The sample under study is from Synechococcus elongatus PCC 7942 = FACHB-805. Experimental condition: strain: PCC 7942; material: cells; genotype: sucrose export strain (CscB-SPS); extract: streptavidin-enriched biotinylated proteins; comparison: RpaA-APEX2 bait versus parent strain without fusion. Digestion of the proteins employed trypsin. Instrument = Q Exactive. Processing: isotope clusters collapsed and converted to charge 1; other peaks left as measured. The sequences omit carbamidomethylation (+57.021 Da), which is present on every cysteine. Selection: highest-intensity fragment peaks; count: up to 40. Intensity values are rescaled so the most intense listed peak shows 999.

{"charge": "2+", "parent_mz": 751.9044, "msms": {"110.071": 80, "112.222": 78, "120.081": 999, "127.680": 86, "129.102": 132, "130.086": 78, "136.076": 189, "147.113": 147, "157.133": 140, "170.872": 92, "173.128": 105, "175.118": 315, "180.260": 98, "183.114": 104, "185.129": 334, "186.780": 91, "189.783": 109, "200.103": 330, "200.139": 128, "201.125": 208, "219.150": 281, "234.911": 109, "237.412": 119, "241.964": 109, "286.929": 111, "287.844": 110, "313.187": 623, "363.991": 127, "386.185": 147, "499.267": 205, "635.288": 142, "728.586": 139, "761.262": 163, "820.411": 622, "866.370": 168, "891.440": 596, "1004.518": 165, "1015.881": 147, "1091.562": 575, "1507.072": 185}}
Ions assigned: 175.118 [y1]; 820.411 [y7]; 891.440 [y8]; 1004.518 [y9]; 1091.562 [y10]; 185.129 [b2]; 313.187 [b3]; 157.133 [a2]; 173.128 [int(SL-CO)]; 183.114 [int(SL-H2O)]; 200.103 [int(AQ)]; 201.125 [int(SL)]; 120.081 [imm(F)]
ID: IAQVSLAGAQQNFR (0.99)
Error: -3.9 ppm; Intensity explained: 59%